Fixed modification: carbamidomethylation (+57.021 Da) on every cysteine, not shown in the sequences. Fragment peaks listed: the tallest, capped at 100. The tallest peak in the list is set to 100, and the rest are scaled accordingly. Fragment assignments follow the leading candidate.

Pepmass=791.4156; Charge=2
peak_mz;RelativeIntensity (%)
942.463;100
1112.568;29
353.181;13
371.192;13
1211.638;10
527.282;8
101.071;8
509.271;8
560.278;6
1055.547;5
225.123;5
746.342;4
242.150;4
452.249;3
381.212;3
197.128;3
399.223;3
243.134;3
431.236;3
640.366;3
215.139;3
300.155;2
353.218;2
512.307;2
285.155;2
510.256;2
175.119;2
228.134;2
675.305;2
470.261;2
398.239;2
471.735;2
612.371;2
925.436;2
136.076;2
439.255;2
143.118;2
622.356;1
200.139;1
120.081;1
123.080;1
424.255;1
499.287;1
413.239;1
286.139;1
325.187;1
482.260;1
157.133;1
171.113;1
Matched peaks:
101.071 → Imm-Q
143.118 → internal GI-CO
171.113 → internal GI
175.119 → y1
197.128 → internal PV
200.139 → internal QV-CO
215.139 → a2
225.123 → b2-H2O
228.134 → internal QV
242.150 → internal LQ
243.134 → b2
285.155 → internal QVG
286.139 → internal VAD
353.181 → b3-H2O
371.192 → b3
398.239 → internal LQVG
431.236 → y4
452.249 → b4-H2O
470.261 → b4
471.735 → y9²⁺
499.287 → a5
509.271 → b5-H2O
510.256 → b5-NH3
527.282 → b5
560.278 → y5
612.371 → a6
622.356 → b6-H2O
640.366 → b6
675.305 → y6
746.342 → y7
925.436 → y9-NH3
942.463 → y9
1055.547 → y10
1112.568 → y11
1211.638 → y12
Putative peptide: ELQVGIPVADEAGQR
ID confidence: 99%
Cleavages seen: 10 of 14
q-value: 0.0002
Protein's organism: Homo sapiens

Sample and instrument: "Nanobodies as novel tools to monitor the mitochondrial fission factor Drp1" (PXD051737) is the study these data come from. Biological source: Homo sapiens. Sample details: strain: U2OS; material: cell lysate pull-down (bound fraction); extract: nanotrap immunoprecipitation. Protein cleavage by trypsin. Instrument for these spectra: Q Exactive HF. These are deconvoluted peaks, so an ion of higher charge, the precursor included, can appear at its 1+ m/z.